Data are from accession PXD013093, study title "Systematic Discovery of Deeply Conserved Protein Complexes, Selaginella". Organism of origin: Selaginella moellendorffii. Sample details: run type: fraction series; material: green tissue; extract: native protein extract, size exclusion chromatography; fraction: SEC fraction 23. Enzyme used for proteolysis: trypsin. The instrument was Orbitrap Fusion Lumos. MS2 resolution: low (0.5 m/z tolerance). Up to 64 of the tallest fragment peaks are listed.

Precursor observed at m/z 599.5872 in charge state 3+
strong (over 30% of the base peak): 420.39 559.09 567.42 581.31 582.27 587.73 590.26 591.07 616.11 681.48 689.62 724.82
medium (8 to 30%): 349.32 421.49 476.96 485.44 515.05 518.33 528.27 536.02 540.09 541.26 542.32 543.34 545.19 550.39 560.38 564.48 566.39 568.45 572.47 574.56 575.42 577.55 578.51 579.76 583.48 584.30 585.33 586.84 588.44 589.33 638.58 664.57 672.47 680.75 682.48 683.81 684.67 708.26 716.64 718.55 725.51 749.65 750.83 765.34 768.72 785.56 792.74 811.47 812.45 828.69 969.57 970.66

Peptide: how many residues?
16 residues in total.

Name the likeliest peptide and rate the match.
* AHANDESDEFNFASSR [firm]

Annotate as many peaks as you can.
349.32	y3
420.39	y4
567.42	y5
681.48	y6
969.57	b9
485.44	b9++
559.09	b10++
616.11	b11++
689.62	b12++
724.82	b13++
768.72	b14++
811.47	y7-NH3
421.49	y4 M+1
568.45	y5 M+1
682.48	y6 M+1
812.45	y7-NH3 M+1
970.66	b9 M+1